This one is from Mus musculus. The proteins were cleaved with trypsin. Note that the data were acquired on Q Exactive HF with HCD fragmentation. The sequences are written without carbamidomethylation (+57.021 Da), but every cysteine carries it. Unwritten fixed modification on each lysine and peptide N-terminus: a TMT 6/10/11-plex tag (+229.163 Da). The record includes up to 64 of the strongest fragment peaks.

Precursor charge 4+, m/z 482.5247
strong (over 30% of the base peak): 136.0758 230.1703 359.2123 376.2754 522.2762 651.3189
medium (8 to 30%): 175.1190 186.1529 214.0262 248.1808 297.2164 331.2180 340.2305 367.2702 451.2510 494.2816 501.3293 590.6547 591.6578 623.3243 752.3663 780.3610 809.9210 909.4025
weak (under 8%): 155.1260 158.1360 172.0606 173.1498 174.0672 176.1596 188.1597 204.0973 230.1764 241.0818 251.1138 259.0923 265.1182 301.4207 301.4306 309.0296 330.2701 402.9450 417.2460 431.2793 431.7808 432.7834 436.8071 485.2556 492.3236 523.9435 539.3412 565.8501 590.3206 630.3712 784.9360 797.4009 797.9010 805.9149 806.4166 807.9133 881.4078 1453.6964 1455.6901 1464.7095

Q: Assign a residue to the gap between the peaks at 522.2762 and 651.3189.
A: A residue mass of 129.0426, that of glutamate (E), matches the observed gap of 129.0427.

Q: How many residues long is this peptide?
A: The peptide is 9 residues long.

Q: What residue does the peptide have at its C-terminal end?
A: K, that is, lysine.

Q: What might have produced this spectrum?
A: EYEEEERKK
Match probability: 0.99

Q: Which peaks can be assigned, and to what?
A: y1 376.2754, y2++ 367.2702, y3+++ 297.2164, y4+++ 340.2305, y8++ 784.9360, b1 359.2123, b2 522.2762, b3 651.3189, b4 780.3610, b5 909.4025, y3-NH3++ 436.8071, y4-NH3++ 501.3293, y5-NH3++ 565.8501, y6-NH3++ 630.3712, a1 331.2180, a2 494.2816, a3 623.3243, a4 752.3663, a5 881.4078, int(EE-H2O) 241.0818, int(EE) 259.0923, immonium Y 136.0758, cleaved tag 230.1703

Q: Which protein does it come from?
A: Hsp90 co-chaperone Cdc37 (Cdc37, Q61081), residues 278 to 286.

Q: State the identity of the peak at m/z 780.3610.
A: The ion observed at m/z 780.3610 is b4. It represents the first 4 residues (EYEE), charge 1+.